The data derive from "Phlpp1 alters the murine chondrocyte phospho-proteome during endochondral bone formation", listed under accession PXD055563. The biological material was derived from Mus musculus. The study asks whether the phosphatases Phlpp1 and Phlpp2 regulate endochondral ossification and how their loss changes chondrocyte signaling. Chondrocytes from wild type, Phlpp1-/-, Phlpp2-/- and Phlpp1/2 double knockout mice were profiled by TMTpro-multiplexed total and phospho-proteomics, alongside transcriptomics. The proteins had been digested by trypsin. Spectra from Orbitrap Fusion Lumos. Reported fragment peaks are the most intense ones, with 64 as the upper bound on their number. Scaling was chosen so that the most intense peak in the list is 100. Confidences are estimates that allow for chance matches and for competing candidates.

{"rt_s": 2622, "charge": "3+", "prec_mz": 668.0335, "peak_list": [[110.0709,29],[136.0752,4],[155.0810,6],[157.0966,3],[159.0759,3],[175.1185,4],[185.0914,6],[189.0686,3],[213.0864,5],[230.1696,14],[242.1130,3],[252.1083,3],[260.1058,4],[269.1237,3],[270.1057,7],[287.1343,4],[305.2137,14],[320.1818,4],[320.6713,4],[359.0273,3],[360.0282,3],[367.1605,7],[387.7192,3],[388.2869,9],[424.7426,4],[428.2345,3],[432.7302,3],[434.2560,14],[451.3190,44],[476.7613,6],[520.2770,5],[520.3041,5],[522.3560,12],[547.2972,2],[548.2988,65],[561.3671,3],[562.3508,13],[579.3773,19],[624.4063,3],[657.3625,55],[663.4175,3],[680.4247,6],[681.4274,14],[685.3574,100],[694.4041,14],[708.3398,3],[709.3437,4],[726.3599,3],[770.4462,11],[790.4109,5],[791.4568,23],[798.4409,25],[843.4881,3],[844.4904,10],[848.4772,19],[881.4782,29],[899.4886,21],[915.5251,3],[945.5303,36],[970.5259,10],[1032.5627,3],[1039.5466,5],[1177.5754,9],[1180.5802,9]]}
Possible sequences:
#1 (tmtpro)-ENHLTASPGPDQK(tmtpro)	0.99
Mods: a TMTpro tag on the N-terminus and a TMTpro tag on K13; Formula: C74[13C]14H142N20[15N]4O28; Monoisotopic mass: 2001.0776 Da; Mass error: +0.5 ppm; Matched intensity: 80%; Protein's organism: Mus musculus; Residues whose order the peaks leave open: none
Assignments:
110.0709	imm H
155.0810	int. PG
157.0966	int. SP-CO
159.0759	int. AS
185.0914	int. SP
213.0864	int. PD
242.1130	int. SPG
252.1083	int. NH
270.1057	int. GPD
305.2137	tag ion
367.1605	int. PGPD
387.7192	y4-NH3^2
424.7426	y5^2
434.2560	b1
451.3190	y1
476.7613	b6-H2O^2
520.2770	b7-H2O^2
520.3041	a2
548.2988	b2
561.3671	y2-H2O
562.3508	y2-NH3
579.3773	y2
657.3625	a3
685.3574	b3
694.4041	y3
770.4462	a4
791.4568	y4
798.4409	b4
848.4772	y5
881.4782	b5-H2O
899.4886	b5
945.5303	y6
970.5259	b6
1032.5627	y7
1039.5466	b7-H2O